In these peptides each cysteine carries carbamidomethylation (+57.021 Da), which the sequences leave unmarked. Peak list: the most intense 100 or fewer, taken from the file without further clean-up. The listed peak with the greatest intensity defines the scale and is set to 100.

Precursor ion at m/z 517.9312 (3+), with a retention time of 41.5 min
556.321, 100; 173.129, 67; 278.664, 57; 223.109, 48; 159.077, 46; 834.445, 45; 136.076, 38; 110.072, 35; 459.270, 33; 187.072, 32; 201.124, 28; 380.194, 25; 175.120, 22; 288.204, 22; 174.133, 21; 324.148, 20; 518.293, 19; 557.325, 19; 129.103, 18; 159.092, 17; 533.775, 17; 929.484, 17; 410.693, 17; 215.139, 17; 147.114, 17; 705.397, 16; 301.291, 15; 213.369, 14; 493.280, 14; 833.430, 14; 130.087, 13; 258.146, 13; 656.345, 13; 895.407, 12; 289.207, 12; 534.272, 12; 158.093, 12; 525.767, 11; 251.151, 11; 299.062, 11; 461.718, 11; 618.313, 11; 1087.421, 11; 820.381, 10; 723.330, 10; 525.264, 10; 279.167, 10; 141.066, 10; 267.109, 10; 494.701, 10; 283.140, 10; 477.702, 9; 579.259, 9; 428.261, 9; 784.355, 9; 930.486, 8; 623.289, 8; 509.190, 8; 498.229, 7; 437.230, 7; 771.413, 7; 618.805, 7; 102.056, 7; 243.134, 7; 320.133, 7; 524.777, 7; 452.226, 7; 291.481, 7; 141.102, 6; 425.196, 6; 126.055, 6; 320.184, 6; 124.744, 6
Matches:
- N[Deamidated]ALWHTGNTPGQVR 98%
Theoretical neutral mass: 1550.7590 Da | Mass error: +8.2 ppm | Explained intensity: 41% | Backbone bonds with an ion: 8 of 13 | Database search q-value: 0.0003 | Neutral mass: 1550.772 Da | Order not shown by the fragments: N1-A2, L3-W4, T6-G7, G11-V13
Assigned peaks: y5 = 556.321, y5^2 = 278.664, a2 = 159.077, H immonium = 110.072, y4 = 459.270, b2 = 187.072, y1 = 175.120, y5 isotope = 557.325, W immonium = 159.092, y10^2 = 533.775, y9 = 929.484, b8 = 895.407, y10^2 isotope = 534.272, y1-NH3 = 158.093, y10-NH3^2 isotope = 525.767, y10-NH3^2 = 525.264, y5^2 isotope = 279.167, int PGQ = 283.140, y9 isotope = 930.486, b5 = 623.289, int LWH = 437.230, y7 = 771.413, int WHT = 425.196, y6-H2O^2 = 320.184

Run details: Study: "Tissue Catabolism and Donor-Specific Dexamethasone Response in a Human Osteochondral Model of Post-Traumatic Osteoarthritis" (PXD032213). The analysed material came from Homo sapiens. Sample conditions: material: articular cartilage; clinical group: normal (Collins grade 0-1); treatment: no treatment; time: 21 days culture; medium: low-glucose phenol red-free DMEM. Digest: trypsin. Fragmentation: HCD; instrument: Q Exactive HF-X.